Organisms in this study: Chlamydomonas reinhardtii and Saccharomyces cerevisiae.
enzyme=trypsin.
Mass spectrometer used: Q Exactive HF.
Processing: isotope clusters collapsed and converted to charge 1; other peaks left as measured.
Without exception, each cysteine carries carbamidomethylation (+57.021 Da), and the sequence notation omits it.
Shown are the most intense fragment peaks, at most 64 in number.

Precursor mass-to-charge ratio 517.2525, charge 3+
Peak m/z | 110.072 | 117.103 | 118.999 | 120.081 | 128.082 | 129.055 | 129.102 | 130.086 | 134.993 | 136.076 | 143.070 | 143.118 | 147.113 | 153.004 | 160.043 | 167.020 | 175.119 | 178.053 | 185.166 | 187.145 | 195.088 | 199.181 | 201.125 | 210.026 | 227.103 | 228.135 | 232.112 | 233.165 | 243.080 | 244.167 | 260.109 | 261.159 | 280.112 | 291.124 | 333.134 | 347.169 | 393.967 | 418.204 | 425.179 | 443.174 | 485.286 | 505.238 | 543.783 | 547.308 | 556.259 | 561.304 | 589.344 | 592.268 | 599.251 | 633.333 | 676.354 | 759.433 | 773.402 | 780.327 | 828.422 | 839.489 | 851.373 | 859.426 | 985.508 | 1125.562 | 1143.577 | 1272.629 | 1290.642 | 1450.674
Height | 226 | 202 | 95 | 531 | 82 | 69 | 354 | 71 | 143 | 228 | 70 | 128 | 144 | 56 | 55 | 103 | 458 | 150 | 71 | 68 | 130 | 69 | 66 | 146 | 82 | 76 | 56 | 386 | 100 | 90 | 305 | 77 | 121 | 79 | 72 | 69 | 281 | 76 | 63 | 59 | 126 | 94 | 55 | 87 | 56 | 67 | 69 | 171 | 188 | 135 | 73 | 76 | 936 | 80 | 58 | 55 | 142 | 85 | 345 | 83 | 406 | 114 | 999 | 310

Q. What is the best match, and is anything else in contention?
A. VCFGTPEEDALRR (prob. 0.99)

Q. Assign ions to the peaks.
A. 1290.64 (y11), 120.08 (imm. F), 175.12 (y1), 1143.58 (y10), 985.51 (y8), 1450.67 (y12), 260.11 (b2), 1272.63 (y11-H2O), 1125.56 (y10-H2O), 232.11 (a2), 543.78 (y9++)

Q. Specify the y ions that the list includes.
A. y1, y8, y9, y10, y11 and y12.

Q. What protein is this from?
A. CCA tRNA nucleotidyltransferase, mitochondrial (CCA1, P21269, Saccharomyces cerevisiae), residues 160 to 172.

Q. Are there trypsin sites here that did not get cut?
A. It contains 1, located after R12.

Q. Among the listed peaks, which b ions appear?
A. b2.